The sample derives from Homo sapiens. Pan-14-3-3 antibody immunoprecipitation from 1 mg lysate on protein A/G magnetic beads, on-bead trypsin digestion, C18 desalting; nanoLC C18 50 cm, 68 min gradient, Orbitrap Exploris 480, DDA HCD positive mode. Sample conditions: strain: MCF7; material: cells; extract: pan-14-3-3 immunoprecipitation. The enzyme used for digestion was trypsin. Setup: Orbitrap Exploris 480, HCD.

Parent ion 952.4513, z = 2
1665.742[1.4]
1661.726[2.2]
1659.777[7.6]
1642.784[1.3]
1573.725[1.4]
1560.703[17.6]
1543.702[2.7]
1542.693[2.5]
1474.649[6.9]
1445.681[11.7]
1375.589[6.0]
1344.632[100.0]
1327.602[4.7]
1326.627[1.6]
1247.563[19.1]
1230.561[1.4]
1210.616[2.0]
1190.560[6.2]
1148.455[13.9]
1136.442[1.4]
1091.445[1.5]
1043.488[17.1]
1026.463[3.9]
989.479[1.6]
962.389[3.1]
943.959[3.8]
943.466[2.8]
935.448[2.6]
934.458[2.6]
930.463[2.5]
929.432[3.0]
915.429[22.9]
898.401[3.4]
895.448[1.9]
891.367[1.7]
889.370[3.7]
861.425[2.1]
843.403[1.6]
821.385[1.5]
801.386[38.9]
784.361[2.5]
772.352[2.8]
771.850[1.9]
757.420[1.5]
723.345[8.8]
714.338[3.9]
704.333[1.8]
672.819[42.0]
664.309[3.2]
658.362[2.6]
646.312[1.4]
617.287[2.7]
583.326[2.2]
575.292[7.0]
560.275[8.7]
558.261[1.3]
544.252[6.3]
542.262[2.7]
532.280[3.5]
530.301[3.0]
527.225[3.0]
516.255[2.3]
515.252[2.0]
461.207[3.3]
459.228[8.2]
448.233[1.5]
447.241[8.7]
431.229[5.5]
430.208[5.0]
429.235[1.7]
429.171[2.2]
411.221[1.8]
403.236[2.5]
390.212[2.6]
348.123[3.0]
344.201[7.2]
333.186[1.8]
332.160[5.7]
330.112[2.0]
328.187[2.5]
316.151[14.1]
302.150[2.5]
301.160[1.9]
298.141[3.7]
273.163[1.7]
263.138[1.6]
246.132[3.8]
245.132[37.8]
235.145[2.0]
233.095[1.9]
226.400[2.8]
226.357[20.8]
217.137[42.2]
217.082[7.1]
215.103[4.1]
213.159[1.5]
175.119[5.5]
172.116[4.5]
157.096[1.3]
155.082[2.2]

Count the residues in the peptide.
It has 18 residues.

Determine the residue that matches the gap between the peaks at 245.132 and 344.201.
Gap of 99.069 observed, consistent with residue mass 99.068 for valine (V).

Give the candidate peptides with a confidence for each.
MIVDTPGFQNPEQGGSAR 99%

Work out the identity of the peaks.
1344.632	y13
217.137	a2
672.819	y13 2+
801.386	y8
245.132	b2
915.429	y9
1560.703	y15
1043.488	y10
316.151	internal-VDT
1445.681	y14
723.345	y14 2+
560.275	b5
459.228	b4
1659.777	y16
344.201	b3
217.082	internal-DT
575.292	y6
544.252	internal-PGFQN
1190.560	y11
175.119	y1
430.208	y5-NH3
1327.602	y13-NH3
215.103	internal-VD
1026.463	y10-NH3
298.141	internal-VDT-H2O
532.280	a5
898.401	y9-NH3
664.309	y13-NH3 2+
772.352	y15-H2O 2+ iso1
1543.702	y15-H2O iso1
542.262	b5-H2O
390.212	y4
1542.693	y15-H2O
328.187	internal-IVD
784.361	y8-NH3
302.150	internal-PGF
155.082	internal-PG
861.425	b8
771.850	y15-H2O 2+
333.186	y3
704.333	y7
429.235	internal-IVDT
843.403	b8-H2O
1326.627	y13-H2O
989.479	b9
213.159	internal-IV
821.385	y16-H2O 2+
1230.561	y12-NH3
558.261	y6-NH3